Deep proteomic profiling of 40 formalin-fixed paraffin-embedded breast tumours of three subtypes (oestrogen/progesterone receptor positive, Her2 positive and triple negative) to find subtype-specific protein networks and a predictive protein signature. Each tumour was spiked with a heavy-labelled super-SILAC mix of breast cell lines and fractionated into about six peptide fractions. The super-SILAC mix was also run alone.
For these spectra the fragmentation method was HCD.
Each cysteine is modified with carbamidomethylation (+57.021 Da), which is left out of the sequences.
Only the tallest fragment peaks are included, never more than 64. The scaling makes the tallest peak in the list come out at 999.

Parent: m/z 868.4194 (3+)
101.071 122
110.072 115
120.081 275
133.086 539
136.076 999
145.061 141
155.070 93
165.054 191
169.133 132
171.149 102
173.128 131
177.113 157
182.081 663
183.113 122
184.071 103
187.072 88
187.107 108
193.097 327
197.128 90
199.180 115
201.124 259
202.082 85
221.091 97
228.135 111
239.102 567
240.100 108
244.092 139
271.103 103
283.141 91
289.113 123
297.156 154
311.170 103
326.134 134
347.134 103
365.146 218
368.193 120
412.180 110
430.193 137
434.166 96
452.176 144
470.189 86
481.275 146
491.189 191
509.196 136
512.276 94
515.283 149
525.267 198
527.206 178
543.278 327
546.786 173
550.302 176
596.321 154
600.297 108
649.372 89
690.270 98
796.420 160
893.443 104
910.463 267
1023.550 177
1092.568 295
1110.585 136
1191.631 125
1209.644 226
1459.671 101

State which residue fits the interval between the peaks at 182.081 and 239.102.
For a gap of 57.021, the match is glycine (G), with residue mass 57.021.

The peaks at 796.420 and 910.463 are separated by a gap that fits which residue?
The separation is 114.043, consistent with asparagine (N) at residue mass 114.043.

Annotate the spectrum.
182.08	y1
239.10	y2
326.13	y3
470.19	y5
527.21	y6
690.27	y7
201.12	b2
543.28	b6
600.30	b7
796.42	b9
910.46	b10
1023.55	b11
1110.59	b12
1209.64	b13
221.09	y2-H2O
365.15	y4-H2O
452.18	y5-H2O
509.20	y6-H2O
183.11	b2-H2O
525.27	b6-H2O
893.44	b10-NH3
1092.57	b12-H2O
1191.63	b13-H2O
173.13	a2
515.28	a6
145.06	internal-SG
169.13	internal-PV-CO
184.07	internal-GSG-H2O
187.07	internal-GE
187.11	internal-SV
197.13	internal-PV
202.08	internal-GSG
228.14	internal-NI
244.09	internal-GEG
289.11	internal-GSGS
311.17	internal-PVN
368.19	internal-GPVN
136.08	immonium Y

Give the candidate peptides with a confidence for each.
LSGEGVGPVNISVVTSSVSSGYGSGSGY (prob. 99%)

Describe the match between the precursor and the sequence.
The calculated m/z equals 868.4206; accordingly, the error equals -1.3 ppm.

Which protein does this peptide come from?
Keratin, type II cytoskeletal 5 (KRT5, P13647), residues 481 to 508.

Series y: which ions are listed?
y1, y2, y3, y5, y6 and y7.